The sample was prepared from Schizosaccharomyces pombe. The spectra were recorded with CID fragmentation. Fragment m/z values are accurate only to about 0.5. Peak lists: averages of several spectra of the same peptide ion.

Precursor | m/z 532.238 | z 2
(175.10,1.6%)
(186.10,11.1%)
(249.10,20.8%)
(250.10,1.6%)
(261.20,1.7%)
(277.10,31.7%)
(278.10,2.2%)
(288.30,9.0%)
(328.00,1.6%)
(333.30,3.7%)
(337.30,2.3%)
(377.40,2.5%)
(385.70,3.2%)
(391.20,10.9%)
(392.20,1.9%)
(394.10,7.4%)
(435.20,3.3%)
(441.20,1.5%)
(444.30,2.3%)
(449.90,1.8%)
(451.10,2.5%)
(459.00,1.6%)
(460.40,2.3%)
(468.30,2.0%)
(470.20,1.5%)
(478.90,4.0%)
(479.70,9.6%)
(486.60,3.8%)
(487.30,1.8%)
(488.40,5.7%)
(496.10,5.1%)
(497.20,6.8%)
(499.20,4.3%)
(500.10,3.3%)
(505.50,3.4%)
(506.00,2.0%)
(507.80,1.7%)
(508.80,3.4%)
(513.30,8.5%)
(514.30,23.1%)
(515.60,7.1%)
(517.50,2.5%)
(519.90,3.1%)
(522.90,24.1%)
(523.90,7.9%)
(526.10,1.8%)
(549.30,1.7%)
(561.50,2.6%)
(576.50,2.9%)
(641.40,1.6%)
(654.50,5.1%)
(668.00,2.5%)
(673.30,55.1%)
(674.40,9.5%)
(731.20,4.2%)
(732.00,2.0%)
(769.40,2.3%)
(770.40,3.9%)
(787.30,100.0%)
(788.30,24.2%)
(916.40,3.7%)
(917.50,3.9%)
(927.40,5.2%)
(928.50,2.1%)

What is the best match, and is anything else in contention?
FENPNEGEK
ID confidence: near certain, 99%

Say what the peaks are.
249.10,a2
277.10,b2
333.30,y3
391.20,b3
392.20,b3 M+1
470.20,b4-H2O
673.30,y6
674.40,y6 M+1
731.20,b6
769.40,y7-H2O
787.30,y7
916.40,y8

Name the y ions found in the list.
y3, y6, y7 and y8.